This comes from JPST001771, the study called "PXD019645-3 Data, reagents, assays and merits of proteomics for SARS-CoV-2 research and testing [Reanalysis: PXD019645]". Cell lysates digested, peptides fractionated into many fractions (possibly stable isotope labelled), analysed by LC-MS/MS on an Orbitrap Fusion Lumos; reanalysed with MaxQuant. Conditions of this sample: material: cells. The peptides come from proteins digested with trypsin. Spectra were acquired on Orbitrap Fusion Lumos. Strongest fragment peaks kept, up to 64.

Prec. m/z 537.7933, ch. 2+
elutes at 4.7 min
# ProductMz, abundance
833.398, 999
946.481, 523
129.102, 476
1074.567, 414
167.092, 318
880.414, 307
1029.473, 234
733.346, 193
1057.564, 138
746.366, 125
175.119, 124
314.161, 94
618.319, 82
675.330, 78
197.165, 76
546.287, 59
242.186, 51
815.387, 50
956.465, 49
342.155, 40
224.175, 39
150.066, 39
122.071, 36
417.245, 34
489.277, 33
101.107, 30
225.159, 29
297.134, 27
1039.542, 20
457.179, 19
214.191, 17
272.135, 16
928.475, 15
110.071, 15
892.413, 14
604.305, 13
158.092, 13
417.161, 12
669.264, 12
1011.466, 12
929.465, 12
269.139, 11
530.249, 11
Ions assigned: 101.107 a1; 158.092 y1-NH3; 175.119 y1; 214.191 a2; 224.175 b2-H2O; 225.159 b2-NH3; 242.186 b2; 417.161 internal SAEE; 417.245 y3; 546.287 y4; 675.330 y5; 746.366 y6; 815.387 y7-H2O; 833.398 y7; 928.475 y8-H2O; 946.481 y8
Best hit: KLSAEELER
Assignment confidence: almost certain, 99%
Other candidates: none in contention
Formula: C45H79N13O17; Calculated monoisotopic mass: 1073.5717 Da; Matched intensity: 45%; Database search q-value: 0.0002; Order not fixed by the main ion series: L7-E8